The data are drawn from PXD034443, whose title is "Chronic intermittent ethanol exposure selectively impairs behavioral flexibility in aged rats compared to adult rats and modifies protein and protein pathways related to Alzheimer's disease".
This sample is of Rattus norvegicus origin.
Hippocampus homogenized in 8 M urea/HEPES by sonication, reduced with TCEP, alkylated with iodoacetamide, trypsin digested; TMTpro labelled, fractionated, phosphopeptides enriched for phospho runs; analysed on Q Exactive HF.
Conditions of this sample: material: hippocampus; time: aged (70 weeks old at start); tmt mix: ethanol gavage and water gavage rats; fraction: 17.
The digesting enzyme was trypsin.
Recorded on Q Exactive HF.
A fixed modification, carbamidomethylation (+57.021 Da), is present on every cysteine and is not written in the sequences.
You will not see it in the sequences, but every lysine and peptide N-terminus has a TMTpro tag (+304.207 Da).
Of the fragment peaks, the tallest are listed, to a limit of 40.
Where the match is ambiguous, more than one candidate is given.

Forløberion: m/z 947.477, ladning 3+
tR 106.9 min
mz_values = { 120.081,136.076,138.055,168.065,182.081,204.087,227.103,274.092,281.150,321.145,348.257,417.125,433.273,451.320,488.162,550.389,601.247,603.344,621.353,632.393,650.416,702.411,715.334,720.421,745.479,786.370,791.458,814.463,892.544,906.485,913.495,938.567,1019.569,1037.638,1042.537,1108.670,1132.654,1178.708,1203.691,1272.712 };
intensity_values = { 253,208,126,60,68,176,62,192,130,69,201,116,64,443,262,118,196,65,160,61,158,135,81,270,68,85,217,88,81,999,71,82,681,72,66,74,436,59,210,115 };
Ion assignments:
y1 +Y 182.081
y2 +V 281.150
b1 +Q 433.273
b3 +TS 621.353
b4 +V 720.421
b5 +A 791.458
b6 +D 906.485
b7 +L 1019.569
b8 +L 1132.654
b9 +A 1203.691
b3-H2O 603.344
b4-H2O 702.411
b10-H2O 1272.712
F immonium 120.081
Y immonium 136.076
Peptide matches:
#1 QTSVADLLASFNDQSTSDYLVVY (confidence 0.90)
Modifications: only the fixed ones; Formula: C120[13C]7H195N27[15N]2O44; Theoretical neutral mass: 2839.4088 Da; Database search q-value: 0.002; Protein: Ubiquitin thioesterase OTUB1 (Otub1, B2RYG6); Protein positions: 152-174; Taxon: Rattus norvegicus; Stretches of unproven order: T2-S3, S10-V21